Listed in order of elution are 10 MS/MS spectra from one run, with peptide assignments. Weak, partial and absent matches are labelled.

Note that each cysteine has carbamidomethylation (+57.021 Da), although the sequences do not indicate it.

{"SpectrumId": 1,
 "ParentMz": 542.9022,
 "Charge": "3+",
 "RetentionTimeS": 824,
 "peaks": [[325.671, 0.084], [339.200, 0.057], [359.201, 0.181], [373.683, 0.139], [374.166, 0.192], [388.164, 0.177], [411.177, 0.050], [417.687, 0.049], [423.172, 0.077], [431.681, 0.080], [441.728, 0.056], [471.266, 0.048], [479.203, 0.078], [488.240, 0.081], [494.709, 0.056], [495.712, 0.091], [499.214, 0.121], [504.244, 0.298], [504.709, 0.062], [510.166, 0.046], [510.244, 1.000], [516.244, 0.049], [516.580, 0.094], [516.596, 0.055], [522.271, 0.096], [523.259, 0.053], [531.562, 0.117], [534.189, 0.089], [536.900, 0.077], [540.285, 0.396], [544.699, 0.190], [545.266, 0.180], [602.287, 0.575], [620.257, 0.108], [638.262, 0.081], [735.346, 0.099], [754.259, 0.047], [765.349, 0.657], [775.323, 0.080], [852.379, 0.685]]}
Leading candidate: RLS[+79.9663]GGSHSYGGESPR
Conf.: possible
Next best: RLSGGS[+79.9663]HSYGGESPR [possible]
From protein: Rap guanine nucleotide exchange factor 1 (RAPGEF1, Q13905)
Ions assigned, assuming the first:
y3	359.201
b7++	388.164
y8-H2O++	417.687
b8++	431.681
y4	488.240
prec-H3PO4+++	510.244
prec-H2O+++	536.900
b6-H3PO4	540.285
y5	545.266
y6	602.287
b6-H2O	620.257
b6	638.262
y7	765.349
b7	775.323
y8	852.379

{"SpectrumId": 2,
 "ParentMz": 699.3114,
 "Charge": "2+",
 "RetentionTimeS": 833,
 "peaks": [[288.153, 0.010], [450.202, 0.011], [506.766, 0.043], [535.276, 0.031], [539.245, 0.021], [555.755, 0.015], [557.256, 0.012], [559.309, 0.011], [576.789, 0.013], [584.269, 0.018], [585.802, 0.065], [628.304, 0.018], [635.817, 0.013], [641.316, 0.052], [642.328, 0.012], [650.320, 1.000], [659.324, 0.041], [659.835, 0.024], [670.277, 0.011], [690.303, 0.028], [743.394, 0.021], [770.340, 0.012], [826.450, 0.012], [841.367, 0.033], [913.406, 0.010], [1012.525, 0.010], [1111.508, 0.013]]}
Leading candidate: [+42.0106]-STGPTAATGS[+79.9663]NRR
Conf.: likely
Next best: [+42.0106]-STGPTAAT[+79.9663]GSNRR [unlikely]
From protein: Vesicle-associated membrane protein 3 (VAMP3, Q15836)
Ions assigned, assuming the first:
y10-H3PO4++	506.766
y11-H3PO4++	535.276
b6-H2O	539.245
y10++	555.755
b6	557.256
y11++	584.269
y12-H3PO4++	585.802
b7	628.304
prec-H3PO4++	650.320
prec-H2O++	690.303
y7-H3PO4	743.394
y6	770.340
y7	841.367
y10-H3PO4	1012.525

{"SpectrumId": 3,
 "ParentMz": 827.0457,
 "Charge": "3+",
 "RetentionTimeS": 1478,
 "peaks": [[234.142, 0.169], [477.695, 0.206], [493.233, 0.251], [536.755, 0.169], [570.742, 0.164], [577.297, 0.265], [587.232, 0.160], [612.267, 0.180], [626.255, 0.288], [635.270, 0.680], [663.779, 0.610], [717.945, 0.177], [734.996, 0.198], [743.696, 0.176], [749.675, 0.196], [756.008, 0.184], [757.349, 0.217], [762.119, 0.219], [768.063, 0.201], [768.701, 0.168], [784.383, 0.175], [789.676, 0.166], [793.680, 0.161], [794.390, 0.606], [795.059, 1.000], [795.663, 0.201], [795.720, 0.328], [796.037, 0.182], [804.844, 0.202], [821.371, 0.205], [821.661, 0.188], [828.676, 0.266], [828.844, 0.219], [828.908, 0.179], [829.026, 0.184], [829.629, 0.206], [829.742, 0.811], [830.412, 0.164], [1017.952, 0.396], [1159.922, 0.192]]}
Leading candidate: RQLS[+79.9663]HDHESVGPPSLDAQPNSK
Conf.: probable
Elemental formula: C100H160N33O39P; From protein: Rho GTPase-activating protein 21 (ARHGAP21, Q5T5U3)
Ions assigned:
y2	234.142
b7++	477.695
b8-H3PO4++	493.233
b9-H3PO4++	536.755
y11++	577.297
b10-H2O++	626.255
b10++	635.270
b11++	663.779
prec-H3PO4+++	794.390
prec-NH3+++	821.371
b18++	1017.952

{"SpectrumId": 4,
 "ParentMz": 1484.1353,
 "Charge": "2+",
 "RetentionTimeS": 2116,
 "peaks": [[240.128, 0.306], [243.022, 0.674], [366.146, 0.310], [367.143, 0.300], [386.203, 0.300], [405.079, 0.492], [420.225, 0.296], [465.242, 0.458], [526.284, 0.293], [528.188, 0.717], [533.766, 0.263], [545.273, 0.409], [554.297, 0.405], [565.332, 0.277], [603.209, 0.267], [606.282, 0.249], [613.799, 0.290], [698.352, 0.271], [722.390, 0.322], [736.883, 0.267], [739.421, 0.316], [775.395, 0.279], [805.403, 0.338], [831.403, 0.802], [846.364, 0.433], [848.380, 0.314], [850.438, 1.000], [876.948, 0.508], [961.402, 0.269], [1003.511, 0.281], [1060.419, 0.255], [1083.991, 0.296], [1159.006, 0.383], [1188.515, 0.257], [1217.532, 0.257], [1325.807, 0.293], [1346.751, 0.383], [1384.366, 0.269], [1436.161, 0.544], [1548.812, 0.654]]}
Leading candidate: GSLQPAPAQPPGDPAAQASVS[+79.9663]NGEDAGGGAGR
Conf.: possible
Next best: GSLQPAPAQPPGDPAAQAS[+79.9663]VSNGEDAGGGAGR [unlikely]
Ions assigned, assuming the first:
b4	386.203
b5-H2O	465.242
y7	545.273
b6	554.297
b8	722.390
y10	846.364
b9	850.438
y25++	1159.006

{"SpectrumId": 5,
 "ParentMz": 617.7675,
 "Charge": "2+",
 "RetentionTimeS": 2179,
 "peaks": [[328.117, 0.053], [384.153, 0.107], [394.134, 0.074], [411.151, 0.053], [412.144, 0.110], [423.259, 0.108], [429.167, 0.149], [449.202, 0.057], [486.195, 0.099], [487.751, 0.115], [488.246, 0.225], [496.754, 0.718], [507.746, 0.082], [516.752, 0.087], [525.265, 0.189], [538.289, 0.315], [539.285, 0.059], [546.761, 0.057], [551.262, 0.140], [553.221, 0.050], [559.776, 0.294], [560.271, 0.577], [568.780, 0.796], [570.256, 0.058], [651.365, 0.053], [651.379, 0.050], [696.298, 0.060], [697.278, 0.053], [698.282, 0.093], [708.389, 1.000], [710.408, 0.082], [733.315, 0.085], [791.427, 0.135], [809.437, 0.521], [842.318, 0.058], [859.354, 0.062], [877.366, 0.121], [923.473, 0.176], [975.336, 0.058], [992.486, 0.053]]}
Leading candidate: SGS[+79.9663]NTGLDYIK
Conf.: probable
Elemental formula: C49H80N13O22P; From protein: Histamine H1 receptor (HRH1, P35367)
Ions assigned:
y3	423.259
b5-H3PO4	429.167
GLDY internal	449.202
b6-H3PO4	486.195
y9-H3PO4++	496.754
y10-H3PO4++	525.265
y4	538.289
prec-H3PO4++	568.780
y5	651.365
y6	708.389
y7-H2O	791.427
y7	809.437
b9-H3PO4	877.366
y8	923.473
b9	975.336
y9-H3PO4	992.486

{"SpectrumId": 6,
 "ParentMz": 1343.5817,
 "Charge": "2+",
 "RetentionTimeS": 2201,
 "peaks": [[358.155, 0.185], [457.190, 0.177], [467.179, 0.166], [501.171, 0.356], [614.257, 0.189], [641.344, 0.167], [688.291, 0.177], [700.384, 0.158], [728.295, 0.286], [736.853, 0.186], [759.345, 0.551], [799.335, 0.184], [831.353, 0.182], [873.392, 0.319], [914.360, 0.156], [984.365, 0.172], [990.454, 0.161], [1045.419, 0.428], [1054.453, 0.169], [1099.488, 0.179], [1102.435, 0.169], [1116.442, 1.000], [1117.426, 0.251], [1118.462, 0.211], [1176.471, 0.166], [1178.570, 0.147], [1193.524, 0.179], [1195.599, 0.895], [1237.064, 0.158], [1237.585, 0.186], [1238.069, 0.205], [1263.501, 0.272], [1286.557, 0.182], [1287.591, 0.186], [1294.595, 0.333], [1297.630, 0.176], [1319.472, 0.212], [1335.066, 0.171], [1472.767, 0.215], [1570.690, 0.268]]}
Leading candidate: DPAGCLNEGMAPPT[+79.9663]PPKNPEEEQK
Conf.: probable
Elemental formula: C109H173N30O43PS2; From protein: Kalirin (KALRN, O60229)
Ions assigned:
b5	501.171
b6	614.257
b7	728.295
y13-H3PO4++	736.853
y6	759.345
y7	873.392
b9	914.360
b10	1045.419
b11	1116.442
y10-NH3	1178.570
y21-NH3++	1193.524
y10	1195.599
y23-H3PO4++	1237.064
prec-H3PO4++	1294.595
prec-NH3++	1335.066
y13	1570.690

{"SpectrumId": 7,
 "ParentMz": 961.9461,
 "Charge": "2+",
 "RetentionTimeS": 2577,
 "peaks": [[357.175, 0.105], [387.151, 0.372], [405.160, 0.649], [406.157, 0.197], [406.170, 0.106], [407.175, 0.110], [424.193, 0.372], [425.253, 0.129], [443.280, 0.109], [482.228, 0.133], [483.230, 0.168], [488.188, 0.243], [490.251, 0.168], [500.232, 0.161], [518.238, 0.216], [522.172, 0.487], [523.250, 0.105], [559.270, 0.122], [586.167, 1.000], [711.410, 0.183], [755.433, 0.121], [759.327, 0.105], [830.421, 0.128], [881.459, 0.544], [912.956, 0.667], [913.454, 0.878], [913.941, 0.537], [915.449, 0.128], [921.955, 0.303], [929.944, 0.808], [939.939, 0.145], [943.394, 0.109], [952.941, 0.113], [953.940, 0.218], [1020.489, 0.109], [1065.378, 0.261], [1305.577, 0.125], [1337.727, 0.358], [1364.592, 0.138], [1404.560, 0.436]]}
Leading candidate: RM[+15.9949]S[+79.9663]DPPLSTMPTAPGLR
Conf.: possible
Ions assigned:
y4-NH3	425.253
b4-H3PO4	488.188
b4-CH4SO	522.172
b4	586.167
y7	711.410
prec-H3PO4++	912.956
prec-H3PO4++ M+1	913.454
prec-CH4SO++	929.944
prec-H2O++	952.941
y13	1337.727

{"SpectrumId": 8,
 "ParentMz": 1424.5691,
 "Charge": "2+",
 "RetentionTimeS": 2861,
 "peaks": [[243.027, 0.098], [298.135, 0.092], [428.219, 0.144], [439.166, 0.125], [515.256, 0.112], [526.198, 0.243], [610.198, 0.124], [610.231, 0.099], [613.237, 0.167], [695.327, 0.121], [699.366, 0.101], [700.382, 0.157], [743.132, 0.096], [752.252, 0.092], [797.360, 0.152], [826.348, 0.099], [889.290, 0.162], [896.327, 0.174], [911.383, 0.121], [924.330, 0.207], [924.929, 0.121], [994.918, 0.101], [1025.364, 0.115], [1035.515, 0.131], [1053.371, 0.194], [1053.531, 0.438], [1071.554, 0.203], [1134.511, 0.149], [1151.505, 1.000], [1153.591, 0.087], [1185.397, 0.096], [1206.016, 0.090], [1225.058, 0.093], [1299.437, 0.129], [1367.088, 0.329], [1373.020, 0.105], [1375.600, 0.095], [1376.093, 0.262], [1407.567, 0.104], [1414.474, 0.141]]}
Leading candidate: [-17.0265]-QENSNACHEMDDIAVPQEALSSS[+79.9663]PR
Conf.: likely
Next best: [-17.0265]-QENSNACHEMDDIAVPQEALSS[+79.9663]SPR [unlikely]
From protein: Nuclear body protein SP140 (SP140, Q13342)
Ions assigned, assuming the first:
y4-H3PO4	428.219
y3	439.166
y5-H3PO4	515.256
y4	526.198
b6-NH3	610.198
y5	613.237
y7-H3PO4	699.366
y7	797.360
b8	924.330
b9	1053.371
y10-H3PO4	1053.531
y10	1151.505
b11	1299.437
prec-H3PO4++	1375.600
prec-H3PO4++ M+1	1376.093
b12	1414.474

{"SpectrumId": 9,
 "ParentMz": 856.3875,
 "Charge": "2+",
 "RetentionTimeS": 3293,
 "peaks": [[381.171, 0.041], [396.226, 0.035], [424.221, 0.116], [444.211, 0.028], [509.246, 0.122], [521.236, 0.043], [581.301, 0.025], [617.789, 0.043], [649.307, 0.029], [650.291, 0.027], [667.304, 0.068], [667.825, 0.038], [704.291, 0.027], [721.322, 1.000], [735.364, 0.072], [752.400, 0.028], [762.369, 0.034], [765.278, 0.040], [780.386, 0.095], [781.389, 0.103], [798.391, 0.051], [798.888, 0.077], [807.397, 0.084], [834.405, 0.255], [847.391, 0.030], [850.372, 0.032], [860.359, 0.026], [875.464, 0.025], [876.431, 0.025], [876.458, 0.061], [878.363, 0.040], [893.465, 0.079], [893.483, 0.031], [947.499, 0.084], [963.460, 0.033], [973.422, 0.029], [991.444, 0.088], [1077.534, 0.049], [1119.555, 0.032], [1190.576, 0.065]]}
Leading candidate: SGPS[+79.9663]LNELIPDGYNR
Conf.: likely
Next best: S[+79.9663]GPSLNELIPDGYNR [unlikely]
From protein: Protein ELYS (AHCTF1, Q8WYP5)
Ions assigned, assuming the first:
b5-H3PO4	424.221
y4	509.246
b7-H3PO4	667.304
y6-NH3	704.291
y6	721.322
y13-H3PO4++	735.364
b7	765.278
b8-H3PO4	780.386
prec-H3PO4++	807.397
y7	834.405
a8	850.372
b8-H2O	860.359
b8	878.363
b9-H3PO4	893.465
y8	947.499
b9	991.444
y10	1190.576

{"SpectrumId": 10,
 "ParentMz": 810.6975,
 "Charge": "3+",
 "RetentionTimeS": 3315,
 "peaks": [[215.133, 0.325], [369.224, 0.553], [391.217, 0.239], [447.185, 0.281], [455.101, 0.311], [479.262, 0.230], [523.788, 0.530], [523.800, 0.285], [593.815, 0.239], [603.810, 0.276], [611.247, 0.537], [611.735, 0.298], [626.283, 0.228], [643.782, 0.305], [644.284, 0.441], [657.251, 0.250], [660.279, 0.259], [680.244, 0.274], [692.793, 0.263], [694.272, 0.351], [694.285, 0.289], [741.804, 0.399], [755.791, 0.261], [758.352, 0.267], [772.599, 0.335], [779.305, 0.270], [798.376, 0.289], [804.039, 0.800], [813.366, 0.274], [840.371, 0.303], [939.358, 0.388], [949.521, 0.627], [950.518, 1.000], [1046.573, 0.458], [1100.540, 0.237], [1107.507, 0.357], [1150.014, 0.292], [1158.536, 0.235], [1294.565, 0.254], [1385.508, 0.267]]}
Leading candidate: AMGAGHFS[+79.9663]VPADYPPAPPAFPPR
Conf.: probable
Elemental formula: C110H157N28O31PS; From protein: Endoribonuclease ZC3H12A (ZC3H12A, Q5D1E8)
Ions assigned:
y3	369.224
y7++	391.217
PADY internal	447.185
y10++	523.788
b12++	611.247
b13-H3PO4++	643.782
b13-H3PO4++ M+1	644.284
b9-H3PO4	840.371
y9	949.521
y10	1046.573

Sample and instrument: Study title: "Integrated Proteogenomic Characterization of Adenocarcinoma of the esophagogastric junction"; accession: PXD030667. Organism(s): Homo sapiens. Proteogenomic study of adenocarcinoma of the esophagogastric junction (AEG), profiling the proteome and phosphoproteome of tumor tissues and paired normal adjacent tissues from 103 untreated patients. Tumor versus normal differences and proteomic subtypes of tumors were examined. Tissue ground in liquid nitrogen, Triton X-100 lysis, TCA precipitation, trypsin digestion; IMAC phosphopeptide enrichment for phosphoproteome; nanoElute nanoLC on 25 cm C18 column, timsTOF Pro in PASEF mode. The proteins had been digested by trypsin.